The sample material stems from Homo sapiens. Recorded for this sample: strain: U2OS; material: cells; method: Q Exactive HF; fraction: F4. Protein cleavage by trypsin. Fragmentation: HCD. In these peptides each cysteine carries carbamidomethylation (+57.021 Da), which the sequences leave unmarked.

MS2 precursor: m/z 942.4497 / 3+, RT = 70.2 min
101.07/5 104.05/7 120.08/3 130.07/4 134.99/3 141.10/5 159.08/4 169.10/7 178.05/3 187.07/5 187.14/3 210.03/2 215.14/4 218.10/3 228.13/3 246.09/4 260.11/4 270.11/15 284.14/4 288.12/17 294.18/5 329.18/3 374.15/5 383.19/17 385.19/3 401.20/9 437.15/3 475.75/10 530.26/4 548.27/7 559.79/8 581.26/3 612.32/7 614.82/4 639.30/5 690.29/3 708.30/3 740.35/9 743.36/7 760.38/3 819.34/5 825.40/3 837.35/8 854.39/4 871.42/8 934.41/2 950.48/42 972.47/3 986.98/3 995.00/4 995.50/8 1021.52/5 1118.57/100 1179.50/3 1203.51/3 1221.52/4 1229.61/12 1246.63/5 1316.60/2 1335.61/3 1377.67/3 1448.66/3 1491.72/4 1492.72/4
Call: DATLFCEPWTLNMQPAPLTSEEFK, near certain
Chemical formula: C127H189N29O40S2
Mass error: +6.5 ppm
Bond coverage: 16 of 23
Protein: Period circadian protein homolog 3 (PER3, P56645)
Protein positions: 647-670
Protein's organism: Homo sapiens
Neutral mass: 2824.327 Da
Stretches of unproven order: D1-A2, P8-T10, P17-L18, S20-E22, F23-K24
Identified fragments:
y10: 1118.57
y8: 950.48
b3: 288.12
b4-H2O: 383.19
b3-H2O: 270.11
y11-NH3: 1229.61
y8++: 475.75
b4: 401.20
y6: 740.35
y10++: 559.79
b7: 837.35
y17++ 13C: 995.50
immonium M: 104.05
PWTLNM internal: 743.36
b5: 548.27
PA internal: 169.10
PWTLN internal: 612.32
PA-CO internal: 141.10
y11: 1246.63
y5: 639.30
b2: 187.07
immonium Q: 101.07
NMQ internal: 374.15
y9: 1021.52
b7-H2O: 819.34
y2: 294.18
PW internal: 284.14
y17++: 995.00
b5-H2O: 530.26
b10: 1221.52
TL internal: 215.14
y13 13C: 1492.72
MQ internal: 260.11
y11-H2O++: 614.82
y13: 1491.72
NM internal: 246.09
a2: 159.08
b10-H2O: 1203.51
y12: 1377.67
immonium F: 120.08
b6-H2O: 690.29
TLN internal: 329.18
NM-CO internal: 218.10
b6: 708.30
LN internal: 228.13
TL-CO internal: 187.14
b12: 1448.66
FCE internal: 437.15
PWT internal: 385.19
b11-H2O: 1316.60